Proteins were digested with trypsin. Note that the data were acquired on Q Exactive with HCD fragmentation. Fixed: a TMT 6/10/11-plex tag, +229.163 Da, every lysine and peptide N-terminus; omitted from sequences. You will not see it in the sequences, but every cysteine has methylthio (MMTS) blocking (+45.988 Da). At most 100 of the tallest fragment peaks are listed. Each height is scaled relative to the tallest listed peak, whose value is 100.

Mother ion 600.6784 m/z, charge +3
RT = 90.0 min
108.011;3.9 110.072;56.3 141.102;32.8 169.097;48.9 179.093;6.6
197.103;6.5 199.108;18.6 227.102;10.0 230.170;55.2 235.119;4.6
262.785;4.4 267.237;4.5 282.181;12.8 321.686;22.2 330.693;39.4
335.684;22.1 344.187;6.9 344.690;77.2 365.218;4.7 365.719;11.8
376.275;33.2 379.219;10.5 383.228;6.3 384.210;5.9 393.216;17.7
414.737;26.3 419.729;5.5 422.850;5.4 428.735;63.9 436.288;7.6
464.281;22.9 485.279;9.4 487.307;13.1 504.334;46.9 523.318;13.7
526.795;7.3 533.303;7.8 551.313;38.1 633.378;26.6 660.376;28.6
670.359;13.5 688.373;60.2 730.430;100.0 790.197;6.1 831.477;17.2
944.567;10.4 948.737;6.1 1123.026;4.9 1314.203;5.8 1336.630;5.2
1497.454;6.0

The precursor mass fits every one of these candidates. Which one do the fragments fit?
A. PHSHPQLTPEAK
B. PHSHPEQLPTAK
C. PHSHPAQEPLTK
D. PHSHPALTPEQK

PHSHPALTPEQK, labeled D. The matched b and y ions number 6 for A, 6 for B, 8 for C and 14 for D.

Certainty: 0.99
Ion assignments:
110.07  immonium H
141.10  int(PA-CO)
169.10  int(PA)
199.11  int(TP)
227.10  int(PE)
230.17  tag ion
235.12  int(HP)
282.18  int(PAL)
335.68  b4-H2O++
344.69  b4++
365.72  y4++
376.28  y1
383.23  int(PALT)
384.21  b5-H2O++
393.22  b5++
419.73  b6-H2O++
428.74  b6++
436.29  a2
464.28  b2
485.28  b7++
487.31  y2-NH3
504.33  y2
523.32  a3
526.80  b8-H2O++
533.30  b3-H2O
551.31  b3
633.38  y3
660.38  a4
670.36  b4-H2O
688.37  b4
730.43  y4
831.48  y5
944.57  y6